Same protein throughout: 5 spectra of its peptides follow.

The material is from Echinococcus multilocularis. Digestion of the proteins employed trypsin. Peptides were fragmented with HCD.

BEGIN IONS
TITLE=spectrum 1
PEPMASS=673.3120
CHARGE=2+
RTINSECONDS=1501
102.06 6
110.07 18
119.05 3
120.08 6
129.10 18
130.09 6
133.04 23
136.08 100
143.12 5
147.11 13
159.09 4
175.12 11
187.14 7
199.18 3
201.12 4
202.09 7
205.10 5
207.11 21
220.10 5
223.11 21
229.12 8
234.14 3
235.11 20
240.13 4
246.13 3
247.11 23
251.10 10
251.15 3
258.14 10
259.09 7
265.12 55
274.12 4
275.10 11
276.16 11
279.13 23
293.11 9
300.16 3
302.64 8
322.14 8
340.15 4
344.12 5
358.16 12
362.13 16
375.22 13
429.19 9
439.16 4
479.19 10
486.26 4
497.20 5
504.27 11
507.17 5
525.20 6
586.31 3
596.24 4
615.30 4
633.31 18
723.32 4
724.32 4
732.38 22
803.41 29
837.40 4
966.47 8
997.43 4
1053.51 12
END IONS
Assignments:
y1+ +K: 147.11
y2+ +E: 276.16
y3+ +V: 375.22
y4+ +E: 504.27
y5+ +E: 633.31
y6+ +V: 732.38
y7+ +A: 803.41
y8+ +Y: 966.47
y9+ +S: 1053.51
b2+ +EY: 293.11
y1-H2O+: 129.10
y1-NH3+: 130.09
y2-H2O+: 258.14
y4-H2O+: 486.26
y5-H2O+: 615.30
b2-H2O+: 275.10
b3-H2O+: 362.13
b4-H2O+: 525.20
b5-H2O+: 596.24
a1+: 102.06
a2+: 265.12
int VE-CO: 201.12
int YA-CO: 207.11
int YS-CO: 223.11
int VE: 229.12
int YA: 235.11
int YS: 251.10
int EE: 259.09
int AVE: 300.16
int SYA: 322.14
int VEE-H2O: 340.15
int VEE: 358.16
imm(Y): 136.08
Proposed peptide: EYSYAVEEVEK
ID confidence: firm
Close rivals: n/a

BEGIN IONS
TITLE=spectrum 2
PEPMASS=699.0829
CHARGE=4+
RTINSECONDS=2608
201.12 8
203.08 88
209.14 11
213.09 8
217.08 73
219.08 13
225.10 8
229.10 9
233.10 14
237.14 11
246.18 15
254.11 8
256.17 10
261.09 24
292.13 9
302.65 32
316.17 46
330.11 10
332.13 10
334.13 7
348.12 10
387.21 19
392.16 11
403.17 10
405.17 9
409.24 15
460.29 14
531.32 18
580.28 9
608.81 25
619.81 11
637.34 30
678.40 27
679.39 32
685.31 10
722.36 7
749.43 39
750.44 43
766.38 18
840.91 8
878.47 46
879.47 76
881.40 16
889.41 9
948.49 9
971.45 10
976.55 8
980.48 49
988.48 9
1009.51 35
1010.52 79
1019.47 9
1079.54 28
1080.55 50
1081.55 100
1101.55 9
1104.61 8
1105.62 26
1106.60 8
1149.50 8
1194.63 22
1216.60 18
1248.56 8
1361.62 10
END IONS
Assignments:
y2+ +VK: 246.18
y3+ +Y: 409.24
y5+ +PM: 637.34
y6+ +E: 766.38
y7+ +D: 881.40
y8+ +V: 980.48
y9+ +V: 1079.54
y10+ +H: 1216.60
y10++: 608.81
y15++: 879.47
b2+ +TD: 217.08
b3+ +M: 348.12
b10+: 1149.50
b3-H2O+: 330.11
int PMY: 392.16
Proposed peptide: TDMETAYSHITDVIHVVDEPMYVK
ID confidence: firm
Close rivals: n/a
Probably co-isolated: MAIAMEAFATALR (2+), giving b2+ 203.08, b3+ 316.17, b4+ 387.21, y4+ 460.29, y5+ 531.32, y6+ 678.40, y7+ 749.43, y8+ 878.47, y9+ 1009.51, y10+ 1080.55

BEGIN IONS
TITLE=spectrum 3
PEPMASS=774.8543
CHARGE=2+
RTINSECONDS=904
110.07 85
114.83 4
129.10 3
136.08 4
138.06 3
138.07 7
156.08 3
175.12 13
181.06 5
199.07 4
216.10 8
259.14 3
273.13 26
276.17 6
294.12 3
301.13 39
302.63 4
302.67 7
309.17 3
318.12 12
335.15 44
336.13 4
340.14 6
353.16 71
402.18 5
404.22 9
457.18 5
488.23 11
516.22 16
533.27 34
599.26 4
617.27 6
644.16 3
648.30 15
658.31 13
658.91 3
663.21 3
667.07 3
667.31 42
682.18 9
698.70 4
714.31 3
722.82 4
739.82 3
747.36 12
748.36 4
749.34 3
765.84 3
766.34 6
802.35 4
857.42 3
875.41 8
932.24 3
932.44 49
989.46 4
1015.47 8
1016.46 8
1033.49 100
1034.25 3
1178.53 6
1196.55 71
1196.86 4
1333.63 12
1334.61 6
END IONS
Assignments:
y1+ +R: 175.12
y2+ +T: 276.17
y3+ +Q: 404.22
y4+ +E: 533.27
y5+ +D: 648.30
y6+ +V: 747.36
y7+ +Q: 875.41
y8+ +G: 932.44
y9+ +T: 1033.49
y10+ +Y: 1196.55
y11++ +H: 667.31
b2+ +SQ: 216.10
b3+ +H: 353.16
b4+ +Y: 516.22
b5+ +T: 617.27
b7+ +GQ: 802.35
y2-NH3+: 259.14
y9-H2O+: 1015.47
y10-H2O+: 1178.53
y11-H2O++: 658.31
y12-NH3++: 722.82
b2-NH3+: 199.07
b3-H2O+: 335.15
b3-NH3+: 336.13
b5-H2O+: 599.26
precursor-H2O++: 765.84
precursor-NH3++: 766.34
int HY-CO: 273.13
int HY: 301.13
int HYT: 402.18
imm(H): 110.07
imm(Y): 136.08
Proposed peptide: SQHYTGQVDEQTR
ID confidence: firm
Close rivals: n/a

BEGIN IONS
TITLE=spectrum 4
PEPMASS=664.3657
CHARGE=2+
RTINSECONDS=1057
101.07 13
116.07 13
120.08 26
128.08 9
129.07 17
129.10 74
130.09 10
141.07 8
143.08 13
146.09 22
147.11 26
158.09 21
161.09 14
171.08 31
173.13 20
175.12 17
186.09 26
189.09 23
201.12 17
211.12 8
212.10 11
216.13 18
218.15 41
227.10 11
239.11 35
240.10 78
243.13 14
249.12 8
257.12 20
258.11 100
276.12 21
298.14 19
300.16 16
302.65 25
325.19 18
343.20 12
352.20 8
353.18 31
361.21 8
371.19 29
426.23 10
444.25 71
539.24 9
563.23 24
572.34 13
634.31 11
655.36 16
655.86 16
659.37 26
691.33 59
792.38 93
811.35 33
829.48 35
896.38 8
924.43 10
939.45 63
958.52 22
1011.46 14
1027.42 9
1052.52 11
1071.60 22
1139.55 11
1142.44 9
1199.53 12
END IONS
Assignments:
y1+ +K: 147.11
y2+ +A: 218.15
y4+ +PE: 444.25
y5+ +K: 572.34
y6+ +S: 659.37
y8+ +GL: 829.48
y9+ +E: 958.52
y10+ +L: 1071.60
b2+ +QQ: 257.12
y1-H2O+: 129.10
y1-NH3+: 130.09
y2-NH3+: 201.12
y4-H2O+: 426.23
b2-H2O+: 239.11
b2-NH3+: 240.10
b3-H2O+: 352.20
b3-NH3+: 353.18
b5-NH3+: 539.24
a1+: 101.07
precursor-H2O++: 655.36
int PEA: 298.14
int LEG: 300.16
int QLE: 371.19
Proposed peptide: QQLEGLSKPEAK
ID confidence: firm
Close rivals: n/a

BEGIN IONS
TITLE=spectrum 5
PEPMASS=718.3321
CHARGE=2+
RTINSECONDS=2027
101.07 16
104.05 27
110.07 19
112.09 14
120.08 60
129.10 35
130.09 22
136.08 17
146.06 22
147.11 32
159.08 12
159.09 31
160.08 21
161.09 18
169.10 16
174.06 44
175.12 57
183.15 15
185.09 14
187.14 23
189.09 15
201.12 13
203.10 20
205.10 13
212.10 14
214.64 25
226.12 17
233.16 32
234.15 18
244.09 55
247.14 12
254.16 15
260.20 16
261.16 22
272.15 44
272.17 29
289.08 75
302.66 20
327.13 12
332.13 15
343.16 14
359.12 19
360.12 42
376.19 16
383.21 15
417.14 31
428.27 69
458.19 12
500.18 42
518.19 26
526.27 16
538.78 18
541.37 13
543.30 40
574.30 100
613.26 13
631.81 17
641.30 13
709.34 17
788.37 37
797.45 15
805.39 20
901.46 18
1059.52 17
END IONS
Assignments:
y1+ +R: 175.12
y2+ +P: 272.17
y3+ +R: 428.27
y4+ +D: 543.30
y6+ +FD: 805.39
y9++ +GTI: 538.78
y10++ +A: 574.30
y11++ +D: 631.81
b1+ +(ac)-M: 174.06
b2+ +D: 289.08
b3+ +A: 360.12
b4+ +G: 417.14
b5+ +T: 518.19
y2-H2O+: 254.16
y4-NH3+: 526.27
y5-NH3+: 641.30
y6-NH3+: 788.37
y7-NH3+: 901.46
y9-NH3+: 1059.52
b5-H2O+: 500.18
b6-H2O+: 613.26
a1+: 146.06
a3+: 332.13
int GT: 159.08
int IF-CO: 233.16
int DAG: 244.09
int IF: 261.16
int IFD: 376.19
imm(M): 104.05
imm(R-NH3): 112.09
imm(F): 120.08
Proposed peptide: (ac)-MDAGTIFDDRPR
ID confidence: firm
Close rivals: n/a

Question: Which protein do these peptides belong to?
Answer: Expressed conserved protein (EmuJ_000573000, A0A068Y567).